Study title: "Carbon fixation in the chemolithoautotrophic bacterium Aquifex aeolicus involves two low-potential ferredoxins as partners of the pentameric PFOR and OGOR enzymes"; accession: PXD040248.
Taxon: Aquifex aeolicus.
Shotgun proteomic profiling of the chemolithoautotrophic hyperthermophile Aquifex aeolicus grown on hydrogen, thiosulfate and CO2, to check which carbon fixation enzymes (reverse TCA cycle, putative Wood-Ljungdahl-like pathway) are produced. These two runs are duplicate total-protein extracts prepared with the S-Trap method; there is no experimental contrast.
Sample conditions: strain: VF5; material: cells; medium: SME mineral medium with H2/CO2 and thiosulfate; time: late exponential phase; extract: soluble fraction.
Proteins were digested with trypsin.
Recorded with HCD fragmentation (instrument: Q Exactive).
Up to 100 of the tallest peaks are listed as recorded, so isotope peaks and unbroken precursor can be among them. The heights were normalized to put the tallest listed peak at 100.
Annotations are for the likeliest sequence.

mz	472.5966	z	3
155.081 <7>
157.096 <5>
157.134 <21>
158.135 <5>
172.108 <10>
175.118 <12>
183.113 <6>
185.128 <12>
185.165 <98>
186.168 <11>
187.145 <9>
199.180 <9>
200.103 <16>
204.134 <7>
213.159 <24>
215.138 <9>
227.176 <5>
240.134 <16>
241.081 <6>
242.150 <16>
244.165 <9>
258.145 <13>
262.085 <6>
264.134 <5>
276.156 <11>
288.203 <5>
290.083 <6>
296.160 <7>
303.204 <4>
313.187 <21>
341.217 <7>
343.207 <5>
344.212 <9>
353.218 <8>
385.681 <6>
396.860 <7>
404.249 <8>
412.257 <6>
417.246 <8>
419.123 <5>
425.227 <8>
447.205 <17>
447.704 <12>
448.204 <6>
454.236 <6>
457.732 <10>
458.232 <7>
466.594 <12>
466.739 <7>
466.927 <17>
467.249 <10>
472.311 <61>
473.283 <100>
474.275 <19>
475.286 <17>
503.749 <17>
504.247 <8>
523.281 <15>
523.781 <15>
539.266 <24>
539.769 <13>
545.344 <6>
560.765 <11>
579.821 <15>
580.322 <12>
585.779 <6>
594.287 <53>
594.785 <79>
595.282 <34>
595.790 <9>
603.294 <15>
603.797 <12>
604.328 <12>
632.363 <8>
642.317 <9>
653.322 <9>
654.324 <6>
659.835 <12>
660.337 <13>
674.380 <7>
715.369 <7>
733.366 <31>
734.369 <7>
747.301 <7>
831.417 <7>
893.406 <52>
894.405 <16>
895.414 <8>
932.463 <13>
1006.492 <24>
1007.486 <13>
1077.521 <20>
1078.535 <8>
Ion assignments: 175.118 (y1) | 288.203 (y2) | 417.246 (y3) | 545.344 (y4) | 674.380 (y5) | 932.463 (y7) | 466.739 (y7^2) | 523.281 (y8^2) | 579.821 (y9^2) | 258.145 (b2) | 457.732 (y7-18^2) | 240.134 (b2-18) | 353.218 (b3-18) | 466.594 (parent-18^3) | 466.927 (parent-17^3) | 458.232 (y7-18^2 iso1) | 523.781 (y8^2 iso1) | 580.322 (y9^2 iso1)
Putative peptide: EKLLEEEKELR [secure]
Monoisotopic mass: 1414.7668 Da | Precursor mass error: +0.9 ppm | Bond coverage: 8 of 10